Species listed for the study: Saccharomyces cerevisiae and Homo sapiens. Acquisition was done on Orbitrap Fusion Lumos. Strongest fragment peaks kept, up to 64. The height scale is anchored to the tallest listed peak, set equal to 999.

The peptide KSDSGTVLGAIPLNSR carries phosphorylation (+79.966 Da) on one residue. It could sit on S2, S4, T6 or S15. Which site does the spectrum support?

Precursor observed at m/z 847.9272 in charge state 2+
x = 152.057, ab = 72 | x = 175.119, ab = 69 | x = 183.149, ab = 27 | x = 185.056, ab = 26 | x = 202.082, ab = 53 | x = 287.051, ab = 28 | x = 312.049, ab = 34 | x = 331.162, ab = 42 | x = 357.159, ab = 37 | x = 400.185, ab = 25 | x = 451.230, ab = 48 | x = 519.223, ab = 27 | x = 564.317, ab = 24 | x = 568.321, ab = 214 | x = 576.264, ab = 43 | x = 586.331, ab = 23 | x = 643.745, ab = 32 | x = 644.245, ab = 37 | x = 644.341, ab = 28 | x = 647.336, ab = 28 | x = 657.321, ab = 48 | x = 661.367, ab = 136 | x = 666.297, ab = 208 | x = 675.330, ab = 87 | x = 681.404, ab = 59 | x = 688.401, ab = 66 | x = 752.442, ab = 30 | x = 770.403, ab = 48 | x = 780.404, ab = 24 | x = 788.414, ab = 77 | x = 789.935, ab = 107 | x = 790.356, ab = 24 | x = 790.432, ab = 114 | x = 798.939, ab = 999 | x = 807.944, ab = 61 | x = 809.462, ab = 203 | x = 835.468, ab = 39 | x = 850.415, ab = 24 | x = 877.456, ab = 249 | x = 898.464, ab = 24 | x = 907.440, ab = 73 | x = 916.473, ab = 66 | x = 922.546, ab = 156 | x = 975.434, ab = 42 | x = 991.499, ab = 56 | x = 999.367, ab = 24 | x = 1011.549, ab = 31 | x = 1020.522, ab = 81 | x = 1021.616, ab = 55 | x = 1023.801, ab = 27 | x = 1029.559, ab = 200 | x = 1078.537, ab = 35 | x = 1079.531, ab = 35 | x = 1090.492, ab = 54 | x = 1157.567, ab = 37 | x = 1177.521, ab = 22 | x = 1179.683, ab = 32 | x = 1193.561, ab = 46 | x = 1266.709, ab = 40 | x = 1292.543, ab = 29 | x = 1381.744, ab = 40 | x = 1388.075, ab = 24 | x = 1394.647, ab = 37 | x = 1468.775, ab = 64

The assignment to S15 agrees with y5 at 666.297, b7 at 675.330 and b11 at 1029.559, while the assignment to T6 does not. The site that agrees with y5 at 666.297, b7 at 675.330 and b11 at 1029.559 is S15 and not S4. Placement on S15 fits y5 at 666.297, b7 at 675.330 and b11 at 1029.559; placement on S2 does not. Result: site S15, KSDSGTVLGAIPLNS[Phospho]R.

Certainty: confident
Explained peaks:
- y1, 175.119
- b3, 331.162
- b4-18, 400.185
- y5-98, 568.321
- b6, 576.264
- a7, 647.336
- b7-18, 657.321
- y5, 666.297
- b7, 675.330
- y6-98, 681.404
- y7-98, 752.442
- b8-18, 770.403
- b8, 788.414
- precursor-98^2, 798.939
- y8-98, 809.462
- y7, 850.415
- b10-18, 898.464
- y8, 907.440
- b10, 916.473
- y9-98, 922.546
- b11-18, 1011.549
- y9, 1020.522
- y10-98, 1021.616
- b11, 1029.559
- y12-98, 1179.683
- y13-98, 1266.709
- y14-98, 1381.744
- y15-98, 1468.775